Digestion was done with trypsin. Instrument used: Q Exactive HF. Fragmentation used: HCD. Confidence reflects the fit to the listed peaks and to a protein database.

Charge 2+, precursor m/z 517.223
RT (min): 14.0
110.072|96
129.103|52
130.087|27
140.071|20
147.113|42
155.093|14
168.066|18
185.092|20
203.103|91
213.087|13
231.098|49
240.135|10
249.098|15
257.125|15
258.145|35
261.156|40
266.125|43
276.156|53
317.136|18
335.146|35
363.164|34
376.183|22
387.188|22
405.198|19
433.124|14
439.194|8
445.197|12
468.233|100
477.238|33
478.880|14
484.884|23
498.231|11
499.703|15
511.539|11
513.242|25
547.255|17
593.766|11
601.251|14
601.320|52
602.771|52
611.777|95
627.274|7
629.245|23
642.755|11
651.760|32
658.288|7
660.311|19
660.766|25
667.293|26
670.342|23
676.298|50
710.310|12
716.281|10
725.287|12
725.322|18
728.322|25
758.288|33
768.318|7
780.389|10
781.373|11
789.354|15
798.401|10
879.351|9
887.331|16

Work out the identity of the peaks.
y1 at 147.113, y2 at 276.156, y3 at 405.198, y5 at 601.320, y6 at 768.318, b2 at 266.125, b3 at 433.124, b5 at 629.245, b6 at 758.288, b7 at 887.331, y1-H2O at 129.103, y1-NH3 at 130.087, y2-H2O at 258.145, y3-H2O at 387.188, y6-H3PO4 at 670.342, y7-H3PO4 at 798.401, y7-NH3 at 879.351, b2-NH3 at 249.098, b3-H3PO4 at 335.146, b6-H3PO4 at 660.311, b7-H3PO4 at 789.354, a5 at 601.251, precursor-H3PO4++ at 468.233, H immonium at 110.072

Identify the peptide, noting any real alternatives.
  HQS[+79.9663]PVEEK	99%